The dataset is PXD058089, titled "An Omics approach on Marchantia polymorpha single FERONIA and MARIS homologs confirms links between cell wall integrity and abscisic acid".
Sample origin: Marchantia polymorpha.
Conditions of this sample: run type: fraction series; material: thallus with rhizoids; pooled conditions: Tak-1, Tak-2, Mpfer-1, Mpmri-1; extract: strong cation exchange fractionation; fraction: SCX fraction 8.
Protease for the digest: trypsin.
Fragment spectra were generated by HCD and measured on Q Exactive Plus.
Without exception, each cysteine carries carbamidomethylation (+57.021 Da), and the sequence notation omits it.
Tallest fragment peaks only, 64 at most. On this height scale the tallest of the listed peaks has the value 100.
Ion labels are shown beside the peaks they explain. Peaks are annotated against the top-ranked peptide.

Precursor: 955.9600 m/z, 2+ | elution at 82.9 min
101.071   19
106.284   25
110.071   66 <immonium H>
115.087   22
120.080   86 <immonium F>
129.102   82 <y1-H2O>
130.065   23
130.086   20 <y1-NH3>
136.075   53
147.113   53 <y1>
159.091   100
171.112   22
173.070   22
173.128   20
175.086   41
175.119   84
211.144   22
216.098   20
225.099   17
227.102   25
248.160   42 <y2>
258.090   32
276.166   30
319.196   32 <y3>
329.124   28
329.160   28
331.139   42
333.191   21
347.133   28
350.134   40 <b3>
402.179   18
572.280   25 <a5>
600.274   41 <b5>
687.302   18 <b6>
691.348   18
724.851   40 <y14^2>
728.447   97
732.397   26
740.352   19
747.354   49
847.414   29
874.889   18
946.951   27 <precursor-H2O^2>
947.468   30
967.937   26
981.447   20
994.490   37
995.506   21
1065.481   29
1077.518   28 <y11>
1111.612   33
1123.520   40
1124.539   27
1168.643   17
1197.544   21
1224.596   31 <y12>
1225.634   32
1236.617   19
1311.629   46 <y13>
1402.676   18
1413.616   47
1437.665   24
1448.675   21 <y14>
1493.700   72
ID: SDFLHSFGDDSGTILATK, highly likely, 90%
Mods: none; Elemental formula: C84H127N21O30; Monoisotopic mass: 1909.9058 Da; Precursor mass error: -0.2 ppm; Matched intensity: 32%; Bonds covered: 8 of 17; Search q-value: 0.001; Precursor neutral mass: 1909.905 Da